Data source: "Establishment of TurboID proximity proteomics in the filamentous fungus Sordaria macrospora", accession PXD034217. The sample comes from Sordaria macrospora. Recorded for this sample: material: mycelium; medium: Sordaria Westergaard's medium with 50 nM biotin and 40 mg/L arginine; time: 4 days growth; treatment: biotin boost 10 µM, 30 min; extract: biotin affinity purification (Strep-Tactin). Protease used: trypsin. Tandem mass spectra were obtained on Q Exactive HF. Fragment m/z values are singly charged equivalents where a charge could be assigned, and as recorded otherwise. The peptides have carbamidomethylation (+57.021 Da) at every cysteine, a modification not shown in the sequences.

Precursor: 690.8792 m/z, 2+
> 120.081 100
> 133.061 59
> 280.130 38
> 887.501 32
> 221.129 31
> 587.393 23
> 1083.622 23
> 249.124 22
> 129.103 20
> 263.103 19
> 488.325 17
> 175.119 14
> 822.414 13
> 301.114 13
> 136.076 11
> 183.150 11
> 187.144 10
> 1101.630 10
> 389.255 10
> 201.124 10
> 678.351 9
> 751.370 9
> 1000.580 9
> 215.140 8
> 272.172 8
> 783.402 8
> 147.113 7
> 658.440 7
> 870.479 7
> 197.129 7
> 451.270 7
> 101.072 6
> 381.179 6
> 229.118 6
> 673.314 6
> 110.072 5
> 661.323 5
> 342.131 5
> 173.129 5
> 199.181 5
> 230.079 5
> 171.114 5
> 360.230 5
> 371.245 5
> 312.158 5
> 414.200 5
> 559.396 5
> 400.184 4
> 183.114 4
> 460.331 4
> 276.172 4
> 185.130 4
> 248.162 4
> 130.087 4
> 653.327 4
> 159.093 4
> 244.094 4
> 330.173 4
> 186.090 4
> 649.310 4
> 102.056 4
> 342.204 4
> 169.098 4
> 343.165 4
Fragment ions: y1 at 133.06; y2 at 280.13; y3 at 381.18; b2 at 276.17; b3 at 389.26; b4 at 488.33; b5 at 587.39; b6 at 658.44; b8 at 887.50; b9 at 1000.58; b10 at 1101.63; y2-NH3 at 263.10; b3-H2O at 371.25; b8-NH3 at 870.48; b10-H2O at 1083.62; a4 at 460.33; a5 at 559.40; int. VA at 171.11; int. AN at 186.09; int. IT-CO at 187.14; int. IT-H2O at 197.13; int. DI-CO at 201.12; int. IT at 215.14; int. TF-CO at 221.13; int. DI at 229.12; int. ND at 230.08; int. TF at 249.12; int. AND at 301.11; int. NDI at 343.17; int. FIV at 360.23; int. VAND at 400.18; int. ANDI at 414.20; imm. F at 120.08
Suggested sequence: KFIVVANDITFN
Est. probability: 99%
PTMs: none; Calculated monoisotopic mass: 1379.7449 Da; Precursor error: -0.8 ppm; Explained intensity: 71%; Cleavages seen: 9 of 11; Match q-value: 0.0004; Organism: Sordaria macrospora